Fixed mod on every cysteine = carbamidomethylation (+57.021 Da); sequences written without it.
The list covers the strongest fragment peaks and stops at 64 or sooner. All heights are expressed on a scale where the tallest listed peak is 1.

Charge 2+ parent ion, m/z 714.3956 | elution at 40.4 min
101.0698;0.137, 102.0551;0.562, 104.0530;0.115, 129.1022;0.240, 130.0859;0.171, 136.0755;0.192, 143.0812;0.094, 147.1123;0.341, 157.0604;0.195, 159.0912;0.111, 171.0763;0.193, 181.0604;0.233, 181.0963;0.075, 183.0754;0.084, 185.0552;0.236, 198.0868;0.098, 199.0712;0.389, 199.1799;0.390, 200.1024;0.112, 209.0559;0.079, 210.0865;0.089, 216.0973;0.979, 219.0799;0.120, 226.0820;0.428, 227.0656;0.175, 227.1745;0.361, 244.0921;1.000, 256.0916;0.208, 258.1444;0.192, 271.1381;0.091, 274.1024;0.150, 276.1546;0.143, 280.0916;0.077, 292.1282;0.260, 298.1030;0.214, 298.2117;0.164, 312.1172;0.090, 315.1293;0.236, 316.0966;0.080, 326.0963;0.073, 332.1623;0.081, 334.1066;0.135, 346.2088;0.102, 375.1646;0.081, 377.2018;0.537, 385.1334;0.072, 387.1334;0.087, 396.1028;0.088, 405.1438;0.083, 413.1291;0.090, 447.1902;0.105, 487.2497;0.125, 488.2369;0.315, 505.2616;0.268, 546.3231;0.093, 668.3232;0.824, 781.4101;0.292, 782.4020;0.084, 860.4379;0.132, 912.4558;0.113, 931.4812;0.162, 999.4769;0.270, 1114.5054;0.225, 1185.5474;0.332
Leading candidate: LLAAQAANESLAQK
Confidence: near certain
Next best: n/a
Mods: none; Molecular formula: C61H106N18O21; Matched intensity: 22%; Bonds covered: 7 of 13; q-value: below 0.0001; Source protein: Tetratricopeptide repeat protein (HMPREF9195_01050, A0AA87TGN9); Protein positions: 83-96; Order taken from the database: A4-Q5, A7-E9, S10-L11, A12-Q13
Peak identities: 101.07 [imm. Q] | 102.06 [imm. E] | 129.10 [y1-H2O] | 130.09 [y1-NH3] | 147.11 [y1] | 199.18 [a2] | 227.17 [b2] | 258.14 [y2-NH3] | 298.21 [b3] | 346.21 [y3] | 546.32 [y5] | 860.44 [y8] | 931.48 [y9]
Probable co-eluting peptide: NEADSMIYQTEK, charge 2, m/z 714.82; its peaks: 244.09 [b2] | 276.15 [y2] | 315.13 [b3] | 377.20 [y3] | 505.26 [y4] | 668.32 [y5] | 781.41 [y6] | 999.48 [y8] | 1114.51 [y9] | 1185.55 [y10]

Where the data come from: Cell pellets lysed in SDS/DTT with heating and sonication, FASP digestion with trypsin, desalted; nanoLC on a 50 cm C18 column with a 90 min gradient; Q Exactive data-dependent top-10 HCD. Proteins were cut into peptides with trypsin. The experiment used Q Exactive as its mass spectrometer.